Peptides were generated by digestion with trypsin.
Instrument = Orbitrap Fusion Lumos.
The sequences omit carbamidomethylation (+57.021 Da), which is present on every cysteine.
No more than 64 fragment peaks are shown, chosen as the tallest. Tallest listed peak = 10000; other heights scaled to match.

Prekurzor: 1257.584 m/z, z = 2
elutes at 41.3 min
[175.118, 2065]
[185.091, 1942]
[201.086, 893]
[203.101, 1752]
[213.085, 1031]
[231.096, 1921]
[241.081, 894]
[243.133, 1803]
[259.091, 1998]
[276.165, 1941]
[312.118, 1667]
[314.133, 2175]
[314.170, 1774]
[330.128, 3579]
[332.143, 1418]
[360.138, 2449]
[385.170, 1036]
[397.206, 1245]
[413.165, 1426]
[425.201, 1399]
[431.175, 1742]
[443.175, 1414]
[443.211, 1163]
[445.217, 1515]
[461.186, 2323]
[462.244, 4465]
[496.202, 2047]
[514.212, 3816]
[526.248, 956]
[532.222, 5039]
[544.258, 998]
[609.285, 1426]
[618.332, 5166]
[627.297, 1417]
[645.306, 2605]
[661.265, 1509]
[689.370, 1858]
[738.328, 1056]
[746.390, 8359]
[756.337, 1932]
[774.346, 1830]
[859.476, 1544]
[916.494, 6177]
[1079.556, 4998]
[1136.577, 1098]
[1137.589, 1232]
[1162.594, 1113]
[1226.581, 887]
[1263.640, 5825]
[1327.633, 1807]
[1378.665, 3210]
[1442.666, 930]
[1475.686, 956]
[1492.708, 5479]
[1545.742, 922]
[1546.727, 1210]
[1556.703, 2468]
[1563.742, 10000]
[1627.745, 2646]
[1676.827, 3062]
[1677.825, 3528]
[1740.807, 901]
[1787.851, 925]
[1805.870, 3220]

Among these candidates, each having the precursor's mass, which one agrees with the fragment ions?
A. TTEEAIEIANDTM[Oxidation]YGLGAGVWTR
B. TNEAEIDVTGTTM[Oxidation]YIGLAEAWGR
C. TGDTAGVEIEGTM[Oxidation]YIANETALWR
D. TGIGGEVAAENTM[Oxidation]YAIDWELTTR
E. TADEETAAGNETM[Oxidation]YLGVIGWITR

Pick A, TTEEAIEIANDTM[Oxidation]YGLGAGVWTR.

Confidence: firm
Matched peaks: 175.118 y1, 185.091 b2-H2O, 201.086 internal EA, 203.101 b2, 213.085 internal TE-H2O, 231.096 internal TE, 241.081 internal EE-H2O, 243.133 internal IE, 259.091 internal EE, 276.165 y2, 312.118 internal EEA-H2O, 314.133 b3-H2O, 314.170 internal EAI, 330.128 internal EEA, 332.143 b3, 360.138 internal TEE, 431.175 internal TEEA, 443.175 b4-H2O, 443.211 internal EEAI, 445.217 y3-NH3, 461.186 b4, 462.244 y3, 514.212 b5-H2O, 532.222 b5, 618.332 y5, 627.297 b6-H2O, 645.306 b6, 689.370 y6, 746.390 y7, 756.337 b7-H2O, 774.346 b7, 859.476 y8, 916.494 y9, 1079.556 y10, 1162.594 y11-CH4SO, 1226.581 y11, 1263.640 y12-CH4SO, 1327.633 y12, 1378.665 y13-CH4SO, 1442.666 y13, 1492.708 y14-CH4SO, 1556.703 y14, 1563.742 y15-CH4SO, 1627.745 y15, 1676.827 y16-CH4SO, 1677.825 y16-CH4SO+i, 1805.870 y17-CH4SO